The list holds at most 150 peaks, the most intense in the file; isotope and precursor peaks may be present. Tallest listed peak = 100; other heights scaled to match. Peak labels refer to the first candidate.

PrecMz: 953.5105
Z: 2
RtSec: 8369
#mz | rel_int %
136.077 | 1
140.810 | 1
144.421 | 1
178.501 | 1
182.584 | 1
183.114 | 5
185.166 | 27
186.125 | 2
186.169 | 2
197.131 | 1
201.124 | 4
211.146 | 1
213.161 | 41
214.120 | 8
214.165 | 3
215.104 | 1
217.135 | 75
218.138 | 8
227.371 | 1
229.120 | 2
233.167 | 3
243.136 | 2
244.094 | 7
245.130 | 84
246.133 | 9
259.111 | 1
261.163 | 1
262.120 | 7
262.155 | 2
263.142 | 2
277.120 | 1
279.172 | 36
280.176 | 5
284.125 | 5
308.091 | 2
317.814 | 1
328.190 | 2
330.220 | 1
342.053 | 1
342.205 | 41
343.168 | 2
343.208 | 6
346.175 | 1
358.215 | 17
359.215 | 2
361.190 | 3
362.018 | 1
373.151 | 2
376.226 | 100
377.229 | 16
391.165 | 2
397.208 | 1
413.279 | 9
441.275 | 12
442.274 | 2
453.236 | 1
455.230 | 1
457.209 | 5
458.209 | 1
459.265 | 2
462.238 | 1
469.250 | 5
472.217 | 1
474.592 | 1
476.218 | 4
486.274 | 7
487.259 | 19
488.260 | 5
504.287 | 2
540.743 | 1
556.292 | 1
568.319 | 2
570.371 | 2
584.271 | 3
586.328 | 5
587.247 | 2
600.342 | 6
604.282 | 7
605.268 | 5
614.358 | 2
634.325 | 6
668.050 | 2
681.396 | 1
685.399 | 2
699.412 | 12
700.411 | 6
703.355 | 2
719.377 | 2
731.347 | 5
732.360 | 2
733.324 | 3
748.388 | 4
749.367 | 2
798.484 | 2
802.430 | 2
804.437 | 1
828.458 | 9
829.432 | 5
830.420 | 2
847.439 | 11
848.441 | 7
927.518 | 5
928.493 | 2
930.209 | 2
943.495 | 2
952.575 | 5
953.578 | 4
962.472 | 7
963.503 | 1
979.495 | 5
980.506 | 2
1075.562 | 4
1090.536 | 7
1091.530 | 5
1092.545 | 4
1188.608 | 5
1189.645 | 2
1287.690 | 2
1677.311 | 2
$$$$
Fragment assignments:
279.172	y_2
376.226	y_3
504.287	y_4
979.495	y_8
213.161	b_2
342.205	b_3
441.275	b_4
685.399	b_6
798.484	b_7
927.518	b_8
1287.690	b_11
261.163	y_2-H2O
358.215	y_3-H2O
486.274	y_4-H2O
487.259	y_4-NH3
962.472	y_8-NH3
1090.536	y_9-H2O
185.166	a_2
413.279	a_4
186.125	internal NV-CO
197.131	internal VP
201.124	internal VE-CO
214.120	internal NV
215.104	internal VD
217.135	internal PF-CO
229.120	internal VE
243.136	internal LE
244.094	internal DQ
245.130	internal PF
259.111	internal EF-H2O
262.120	internal FN
277.120	internal EF
328.190	internal VEV
361.190	internal FNV
373.151	internal EFN-H2O
391.165	internal EFN
457.209	internal NVDQ
476.218	internal FNVD
634.325	internal PFLEF
186.169	a_2 iso1
214.165	b_2 iso1
218.138	internal PF-CO iso1
246.133	internal PF iso1
280.176	y_2 iso1
343.208	b_3 iso1
359.215	y_3-H2O iso1
377.229	y_3 iso1
458.209	internal NVDQ iso1
488.260	y_4-NH3 iso1
980.506	y_8 iso1
1091.530	y_9-H2O iso1
Top hit: LVEVPFLEFNVDQPFL - confident, 99%
Theoretical neutral mass: 1904.9924 Da; Error: +7.4 ppm; Cleavages seen: 10 of 15

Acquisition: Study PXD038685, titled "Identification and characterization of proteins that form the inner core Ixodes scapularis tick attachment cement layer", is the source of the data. The study covers Ixodes scapularis and Oryctolagus cuniculus. Sample conditions: extract: urea protein extract, trypsin digest. Protease for the digest: trypsin. The experiment used Q Exactive HF as its mass spectrometer.